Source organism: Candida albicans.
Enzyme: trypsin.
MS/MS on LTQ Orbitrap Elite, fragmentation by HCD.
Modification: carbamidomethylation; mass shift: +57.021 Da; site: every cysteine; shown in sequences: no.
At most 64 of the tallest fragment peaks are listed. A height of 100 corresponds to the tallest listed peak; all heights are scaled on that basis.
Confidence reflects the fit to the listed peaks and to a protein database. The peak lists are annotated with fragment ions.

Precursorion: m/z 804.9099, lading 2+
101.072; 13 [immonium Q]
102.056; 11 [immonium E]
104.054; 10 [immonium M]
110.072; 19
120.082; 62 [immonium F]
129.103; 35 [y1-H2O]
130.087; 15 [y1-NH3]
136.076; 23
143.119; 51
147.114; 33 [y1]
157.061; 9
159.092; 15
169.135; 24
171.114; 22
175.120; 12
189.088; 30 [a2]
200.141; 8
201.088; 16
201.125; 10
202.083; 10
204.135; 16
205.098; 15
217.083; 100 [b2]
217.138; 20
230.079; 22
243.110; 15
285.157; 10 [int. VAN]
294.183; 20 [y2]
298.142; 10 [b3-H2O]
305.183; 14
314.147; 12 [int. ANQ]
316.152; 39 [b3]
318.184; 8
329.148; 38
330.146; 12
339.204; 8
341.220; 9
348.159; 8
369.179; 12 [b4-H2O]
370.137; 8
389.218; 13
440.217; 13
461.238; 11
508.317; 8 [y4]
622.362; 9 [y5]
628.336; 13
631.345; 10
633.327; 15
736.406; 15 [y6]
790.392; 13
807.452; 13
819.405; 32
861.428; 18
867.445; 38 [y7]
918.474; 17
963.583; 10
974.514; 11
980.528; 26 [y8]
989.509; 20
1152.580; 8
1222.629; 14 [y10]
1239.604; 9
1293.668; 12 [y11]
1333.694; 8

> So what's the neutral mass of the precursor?
1607.805 Da, i.e. (m/z − 1.00728) × 2.

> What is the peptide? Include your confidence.
SEVANQIMNNTLFK
Conf.: 99%

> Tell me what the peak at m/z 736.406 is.
Assignment for m/z 736.406: y6, i.e. the last 6 residues (NNTLFK), charge 1+.

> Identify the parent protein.
Replication protein A subunit (RFA1, Q5ACX4), residues 564 to 577.